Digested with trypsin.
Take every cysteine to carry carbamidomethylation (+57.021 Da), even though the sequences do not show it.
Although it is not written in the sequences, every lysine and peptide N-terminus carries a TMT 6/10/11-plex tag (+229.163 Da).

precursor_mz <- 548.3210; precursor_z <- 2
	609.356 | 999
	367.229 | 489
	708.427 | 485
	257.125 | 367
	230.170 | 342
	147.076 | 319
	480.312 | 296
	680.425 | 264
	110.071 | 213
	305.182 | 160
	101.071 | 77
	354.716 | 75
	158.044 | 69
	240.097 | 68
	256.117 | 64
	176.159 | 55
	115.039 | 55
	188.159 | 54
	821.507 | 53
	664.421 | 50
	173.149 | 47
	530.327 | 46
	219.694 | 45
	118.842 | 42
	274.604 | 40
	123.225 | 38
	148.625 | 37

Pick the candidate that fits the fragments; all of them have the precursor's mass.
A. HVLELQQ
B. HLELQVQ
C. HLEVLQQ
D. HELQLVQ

(C)

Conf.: almost certain
Fragment matches: 101.071 -> immonium Q, 110.071 -> immonium H, 147.076 -> y1, 230.170 -> tag ion, 257.125 -> y2-18, 354.716 -> b4^2, 367.229 -> b1, 480.312 -> b2, 609.356 -> b3, 680.425 -> a4, 708.427 -> b4, 821.507 -> b5